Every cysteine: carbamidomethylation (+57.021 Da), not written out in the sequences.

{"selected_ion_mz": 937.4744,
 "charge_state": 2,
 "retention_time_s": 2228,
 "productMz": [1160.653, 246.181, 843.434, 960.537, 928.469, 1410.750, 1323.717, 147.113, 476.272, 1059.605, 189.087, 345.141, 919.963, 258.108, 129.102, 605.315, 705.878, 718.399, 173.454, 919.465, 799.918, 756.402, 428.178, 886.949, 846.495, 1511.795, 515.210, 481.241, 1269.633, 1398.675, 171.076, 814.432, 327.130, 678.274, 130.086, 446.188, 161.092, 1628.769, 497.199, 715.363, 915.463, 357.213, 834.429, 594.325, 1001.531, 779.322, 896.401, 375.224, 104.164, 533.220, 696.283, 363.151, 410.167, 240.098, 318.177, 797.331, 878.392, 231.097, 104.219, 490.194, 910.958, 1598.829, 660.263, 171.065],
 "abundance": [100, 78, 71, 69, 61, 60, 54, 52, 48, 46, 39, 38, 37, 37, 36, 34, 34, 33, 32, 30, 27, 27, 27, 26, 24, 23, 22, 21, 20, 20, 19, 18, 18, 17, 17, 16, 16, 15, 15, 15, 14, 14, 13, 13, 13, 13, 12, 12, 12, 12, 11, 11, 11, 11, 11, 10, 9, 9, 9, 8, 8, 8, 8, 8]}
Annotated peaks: y1-H2O 129.102, y1-NH3 130.086, y1 147.113, a2 161.092, b2-H2O 171.076, b2 189.087, int. ET 231.097, y2 246.181, b3-H2O 258.108, b4-H2O 345.141, y3-H2O 357.213, b4 363.151, y3 375.224, b5-H2O 446.188, y4 476.272, b6-H2O 533.220, y5 605.315, b7-H2O 696.283, y12 2+ 705.878, y6 718.399, y13 2+ 756.402, b8-H2O 797.331, y14 2+ 799.918, y15-H2O 2+ 834.429, y15 2+ 843.434, y7 846.495, y16 2+ 886.949, b9-H2O 896.401, precursor-H2O 2+ 928.469, y8 960.537, y9 1059.605, y10 1160.653, b12 1269.633, y11 1323.717, b13 1398.675, y12 1410.750, y13 1511.795, y14 1598.829, b15 1628.769
Best match: TSSSTSYTVNKLETEVK
ID confidence: near certain
Other candidates: nothing close
Molecular formula: C79H132N20O32
Bonds covered: 16 of 16
Species: Sulfurospirillum multivorans
Stretches of unproven order: none

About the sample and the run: The study's record names Sulfurospirillum multivorans and Sulfurospirillum cavolei NBRC 109482. Enzymatic digestion was performed using trypsin. Instrument = Orbitrap Fusion; fragmentation = HCD.